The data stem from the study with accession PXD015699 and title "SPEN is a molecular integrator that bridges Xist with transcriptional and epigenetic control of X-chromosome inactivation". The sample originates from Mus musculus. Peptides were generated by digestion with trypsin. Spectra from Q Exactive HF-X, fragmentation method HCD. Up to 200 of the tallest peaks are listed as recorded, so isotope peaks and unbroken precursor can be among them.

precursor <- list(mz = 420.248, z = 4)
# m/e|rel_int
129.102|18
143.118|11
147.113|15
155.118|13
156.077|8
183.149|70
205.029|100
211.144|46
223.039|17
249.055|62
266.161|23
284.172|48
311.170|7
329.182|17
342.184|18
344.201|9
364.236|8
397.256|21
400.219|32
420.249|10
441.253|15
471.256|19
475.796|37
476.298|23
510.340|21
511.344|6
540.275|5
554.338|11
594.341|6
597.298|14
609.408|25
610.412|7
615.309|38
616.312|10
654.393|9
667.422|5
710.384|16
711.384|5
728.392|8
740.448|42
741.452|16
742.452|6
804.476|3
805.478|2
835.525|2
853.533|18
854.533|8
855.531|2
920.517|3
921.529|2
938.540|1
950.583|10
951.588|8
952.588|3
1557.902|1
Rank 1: KEAAASGLPLMVIIHK, probability 0.99
Mods: none
Elemental formula: C76H132N20O20S
Monoisotopic mass: 1676.9647 Da
Backbone bonds with an ion: 12 of 15
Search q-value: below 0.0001
Source protein: Thioredoxin domain-containing protein 12 (Txndc12, Q9CQU0)
Neutral mass: 1676.963 Da
Order not fixed by the main ion series: K1-A3, S6-G7
Annotated peaks: 129.102 is y1-H2O, 147.113 is y1, 183.149 is internal LP-CO, 211.144 is internal LP, 266.161 is y2-H2O, 284.172 is y2, 311.170 is b3-H2O, 329.182 is b3, 342.184 is internal PLM, 344.201 is internal LMV, 364.236 is internal IIH, 397.256 is y3, 400.219 is b4, 420.249 is p++++, 441.253 is internal PLMV, 471.256 is b5, 475.796 is y8++, 476.298 is y8++ M+1, 510.340 is y4, 511.344 is y4 M+1, 540.275 is b6-H2O, 554.338 is internal PLMVI, 597.298 is b7-H2O, 609.408 is y5, 610.412 is y5 M+1, 615.309 is b7, 616.312 is b7 M+1, 667.422 is internal PLMVII, 710.384 is b8-H2O, 711.384 is b8-H2O M+1, 728.392 is b8, 740.448 is y6, 741.452 is y6 M+1, 742.452 is y6 M+2, 853.533 is y7, 854.533 is y7 M+1, 855.531 is y7 M+2, 920.517 is b10-H2O, 950.583 is y8, 951.588 is y8 M+1, 952.588 is y8 M+2